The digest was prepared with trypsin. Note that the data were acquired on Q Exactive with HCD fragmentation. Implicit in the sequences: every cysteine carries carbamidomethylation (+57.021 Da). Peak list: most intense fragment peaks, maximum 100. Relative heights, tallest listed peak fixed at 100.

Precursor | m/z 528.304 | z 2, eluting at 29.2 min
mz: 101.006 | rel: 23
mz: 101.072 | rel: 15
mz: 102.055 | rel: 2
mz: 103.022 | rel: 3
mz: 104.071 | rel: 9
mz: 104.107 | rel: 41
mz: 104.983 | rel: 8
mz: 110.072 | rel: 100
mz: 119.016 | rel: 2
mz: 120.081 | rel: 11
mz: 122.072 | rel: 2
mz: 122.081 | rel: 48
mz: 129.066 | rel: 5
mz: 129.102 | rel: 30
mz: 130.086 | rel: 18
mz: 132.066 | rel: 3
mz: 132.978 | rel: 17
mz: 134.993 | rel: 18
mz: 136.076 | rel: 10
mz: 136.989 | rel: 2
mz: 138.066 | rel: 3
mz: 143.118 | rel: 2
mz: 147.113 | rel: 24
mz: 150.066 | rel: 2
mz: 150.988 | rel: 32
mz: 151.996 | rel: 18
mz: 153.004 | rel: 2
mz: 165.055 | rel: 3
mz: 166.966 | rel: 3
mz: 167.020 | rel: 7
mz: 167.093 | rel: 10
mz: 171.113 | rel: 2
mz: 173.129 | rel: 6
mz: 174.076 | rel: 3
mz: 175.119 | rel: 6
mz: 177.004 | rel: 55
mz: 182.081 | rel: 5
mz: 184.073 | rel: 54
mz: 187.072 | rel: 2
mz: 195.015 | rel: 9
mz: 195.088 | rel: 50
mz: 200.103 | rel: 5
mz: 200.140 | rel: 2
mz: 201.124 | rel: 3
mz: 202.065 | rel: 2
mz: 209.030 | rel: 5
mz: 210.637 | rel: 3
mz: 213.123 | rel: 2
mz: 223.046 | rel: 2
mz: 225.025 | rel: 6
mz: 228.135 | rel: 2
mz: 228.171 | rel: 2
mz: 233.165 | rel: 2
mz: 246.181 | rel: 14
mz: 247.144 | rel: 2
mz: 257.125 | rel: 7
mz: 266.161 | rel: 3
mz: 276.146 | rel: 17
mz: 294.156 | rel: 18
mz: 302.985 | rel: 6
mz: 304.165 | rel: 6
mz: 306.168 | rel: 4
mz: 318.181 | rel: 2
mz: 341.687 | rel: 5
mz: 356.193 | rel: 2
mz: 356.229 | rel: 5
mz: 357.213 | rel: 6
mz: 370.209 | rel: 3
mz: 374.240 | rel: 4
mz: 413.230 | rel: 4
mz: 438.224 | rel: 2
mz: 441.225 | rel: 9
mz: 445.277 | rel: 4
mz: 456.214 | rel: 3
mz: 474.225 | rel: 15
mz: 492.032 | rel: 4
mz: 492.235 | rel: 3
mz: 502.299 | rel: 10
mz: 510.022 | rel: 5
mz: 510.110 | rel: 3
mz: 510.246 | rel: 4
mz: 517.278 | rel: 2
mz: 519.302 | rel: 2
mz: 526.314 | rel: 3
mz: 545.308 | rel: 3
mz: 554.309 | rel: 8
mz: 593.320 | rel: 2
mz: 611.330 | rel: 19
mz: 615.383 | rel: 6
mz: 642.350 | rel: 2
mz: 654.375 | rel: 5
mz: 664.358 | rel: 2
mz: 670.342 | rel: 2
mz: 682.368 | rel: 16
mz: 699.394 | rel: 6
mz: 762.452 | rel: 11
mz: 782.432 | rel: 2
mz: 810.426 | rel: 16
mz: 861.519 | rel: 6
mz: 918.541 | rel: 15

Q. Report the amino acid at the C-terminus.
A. That is lysine (K).

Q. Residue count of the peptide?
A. A total of 10 residues.

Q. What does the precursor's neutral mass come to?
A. Taking the proton mass 1.00728 off the m/z and then multiplying by 2 gives 1054.593 Da.

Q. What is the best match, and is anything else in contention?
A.
1. HGVFLGAQVK (0.99)

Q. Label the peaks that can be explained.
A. 147.11 -> y1 | 246.18 -> y2 | 374.24 -> y3 | 445.28 -> y4 | 502.30 -> y5 | 615.38 -> y6 | 762.45 -> y7 | 861.52 -> y8 | 918.54 -> y9 | 195.09 -> b2 | 294.16 -> b3 | 441.23 -> b4 | 554.31 -> b5 | 611.33 -> b6 | 306.17 -> b6²⁺ | 682.37 -> b7 | 341.69 -> b7²⁺ | 810.43 -> b8 | 129.10 -> y1-H2O | 130.09 -> y1-NH3 | 228.17 -> y2-H2O | 356.23 -> y3-H2O | 357.21 -> y3-NH3 | 276.15 -> b3-H2O | 593.32 -> b6-H2O | 664.36 -> b7-H2O | 167.09 -> a2 | 266.16 -> a3 | 413.23 -> a4 | 526.31 -> a5 | 654.38 -> a7 | 782.43 -> a8 | 519.30 -> prec-H2O²⁺ | 129.07 -> int. GA | 143.12 -> int. LG-CO | 171.11 -> int. LG | 200.10 -> int. AQ | 200.14 -> int. QV-CO | 228.14 -> int. QV | 247.14 -> int. VF | 257.13 -> int. GAQ | 304.17 -> int. GVF | 318.18 -> int. FLG | 356.19 -> int. GAQV | 370.21 -> int. LGAQ | 101.07 -> imm. Q | 110.07 -> imm. H | 120.08 -> imm. F